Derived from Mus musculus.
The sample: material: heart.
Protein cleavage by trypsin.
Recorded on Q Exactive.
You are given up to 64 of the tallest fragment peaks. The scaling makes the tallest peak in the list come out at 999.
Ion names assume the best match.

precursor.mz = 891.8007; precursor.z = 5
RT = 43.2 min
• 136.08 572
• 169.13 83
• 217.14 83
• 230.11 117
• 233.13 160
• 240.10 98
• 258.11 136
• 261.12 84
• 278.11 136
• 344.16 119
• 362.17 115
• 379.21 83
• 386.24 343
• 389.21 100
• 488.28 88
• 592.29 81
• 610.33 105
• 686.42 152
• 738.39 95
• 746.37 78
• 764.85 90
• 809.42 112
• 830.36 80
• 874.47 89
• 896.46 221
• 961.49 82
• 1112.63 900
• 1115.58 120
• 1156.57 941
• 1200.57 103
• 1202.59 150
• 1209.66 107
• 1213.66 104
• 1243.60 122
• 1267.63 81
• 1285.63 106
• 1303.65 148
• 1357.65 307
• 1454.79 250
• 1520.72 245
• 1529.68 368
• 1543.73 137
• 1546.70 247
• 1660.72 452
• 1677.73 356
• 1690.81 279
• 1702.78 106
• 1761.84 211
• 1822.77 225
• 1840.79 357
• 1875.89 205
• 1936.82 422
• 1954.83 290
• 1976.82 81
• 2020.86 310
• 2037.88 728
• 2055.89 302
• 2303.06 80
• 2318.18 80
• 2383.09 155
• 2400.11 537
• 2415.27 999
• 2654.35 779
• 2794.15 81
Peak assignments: 386.24 (y4), 610.33 (y6), 738.39 (y7), 809.42 (y8), 896.46 (y9), 1156.57 (y11), 1243.60 (y12), 1357.65 (y13), 1520.72 (y14), 1690.81 (y16), 1761.84 (y17), 1875.89 (y18), 2303.06 (y21), 2400.11 (y22), 1200.57 (y22(2+)), 379.21 (b3), 746.37 (b6), 874.47 (b7), 1546.70 (b13), 1677.73 (b14), 1840.79 (b15), 1954.83 (b16), 2055.89 (b17), 2383.09 (y22-NH3), 592.29 (b5-NH3), 1529.68 (b13-NH3), 764.85 (b13-H2O(2+)), 1660.72 (b14-NH3), 830.36 (b14-H2O(2+)), 1822.77 (b15-H2O), 1936.82 (b16-H2O), 2037.88 (b17-H2O), 233.13 (internal PY-CO), 261.12 (internal PY), 278.11 (internal YN), 344.16 (internal TPY-H2O), 362.17 (internal TPY), 136.08 (imm Y)
Matches:
1. QIHMVHKPDEDTDMYNTPYTYNAGLYNSPYSAQSHPAAK (90%)
Mods: none
Calculated mass: 4454.0008 Da
Precursor error: -7.6 ppm
Bonds covered: 21 of 38
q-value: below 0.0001
Precursor neutral mass: 4453.967 Da